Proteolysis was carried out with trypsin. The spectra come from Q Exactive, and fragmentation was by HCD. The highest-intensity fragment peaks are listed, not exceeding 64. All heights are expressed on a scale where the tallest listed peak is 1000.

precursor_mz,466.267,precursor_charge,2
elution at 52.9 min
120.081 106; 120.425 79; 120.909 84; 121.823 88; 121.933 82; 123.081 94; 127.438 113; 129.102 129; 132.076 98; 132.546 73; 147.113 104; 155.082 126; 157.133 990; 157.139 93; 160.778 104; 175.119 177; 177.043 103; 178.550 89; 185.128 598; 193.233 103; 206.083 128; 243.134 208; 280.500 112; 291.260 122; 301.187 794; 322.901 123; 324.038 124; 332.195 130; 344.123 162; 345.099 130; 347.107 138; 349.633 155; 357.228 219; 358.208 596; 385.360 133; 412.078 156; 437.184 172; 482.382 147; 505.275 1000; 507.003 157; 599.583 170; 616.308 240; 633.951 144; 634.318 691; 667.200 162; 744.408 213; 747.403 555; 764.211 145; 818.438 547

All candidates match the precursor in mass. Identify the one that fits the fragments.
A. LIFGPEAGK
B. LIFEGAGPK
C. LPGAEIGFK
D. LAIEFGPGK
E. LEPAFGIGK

Final answer: D, LAIEFGPGK. Totals of matched b and y ions: 2 for A, 3 for B, 2 for C, 8 for D and 3 for E.

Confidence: 99%
Explained peaks:
147.113,y1
301.187,y3
358.208,y4
505.275,y5
634.318,y6
747.403,y7
818.438,y8
185.128,b2
129.102,y1-H2O
616.308,y6-H2O
157.133,a2
155.082,GP internal
243.134,IE internal
120.081,immonium F